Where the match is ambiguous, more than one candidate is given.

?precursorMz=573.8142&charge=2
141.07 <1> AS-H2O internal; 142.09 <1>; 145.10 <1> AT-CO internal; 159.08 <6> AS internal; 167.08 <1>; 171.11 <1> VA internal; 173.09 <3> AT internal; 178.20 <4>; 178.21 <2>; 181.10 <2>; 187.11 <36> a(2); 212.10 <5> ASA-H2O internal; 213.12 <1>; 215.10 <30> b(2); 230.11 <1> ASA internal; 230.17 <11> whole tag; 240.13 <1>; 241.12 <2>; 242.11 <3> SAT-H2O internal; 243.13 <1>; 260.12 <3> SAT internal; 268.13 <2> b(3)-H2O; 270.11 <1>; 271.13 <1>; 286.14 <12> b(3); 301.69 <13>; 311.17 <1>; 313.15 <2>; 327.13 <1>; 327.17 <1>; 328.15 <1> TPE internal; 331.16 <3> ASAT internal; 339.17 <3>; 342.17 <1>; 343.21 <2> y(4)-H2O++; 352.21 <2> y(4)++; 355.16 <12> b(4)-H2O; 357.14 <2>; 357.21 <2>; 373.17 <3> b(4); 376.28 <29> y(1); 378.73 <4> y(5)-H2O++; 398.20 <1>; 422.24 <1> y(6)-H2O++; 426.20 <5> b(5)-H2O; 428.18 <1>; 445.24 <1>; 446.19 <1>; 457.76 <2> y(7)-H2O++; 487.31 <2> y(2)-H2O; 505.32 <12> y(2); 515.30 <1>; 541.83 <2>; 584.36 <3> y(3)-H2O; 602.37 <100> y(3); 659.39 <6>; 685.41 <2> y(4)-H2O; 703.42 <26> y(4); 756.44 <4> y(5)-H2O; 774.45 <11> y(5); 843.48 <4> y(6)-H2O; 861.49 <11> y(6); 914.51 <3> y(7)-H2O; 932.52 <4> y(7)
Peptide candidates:
  DVASATPEK[TMT6plex] (confidence 0.99)
Formula: C46[13C]4H84N11[15N]O18
Calculated monoisotopic mass: 1145.6131 Da
Explained intensity: 86%
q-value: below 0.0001
Source protein: Polymerase delta-interacting protein 2 (Poldip2, Q91VA6)
Location: 106-114
Observed mass: 1145.614 Da

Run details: The biological source of the sample is Mus musculus. Recorded for this sample: run type: fraction series; material: liver; genotype: Hlcs floxed; time: 24 h fasted; tmt mix: eGFP-injected control and iCre-injected Hlcs liver knockout; fraction: 16. Cleaved with trypsin. Fragment spectra were generated by HCD and measured on Orbitrap Fusion Lumos.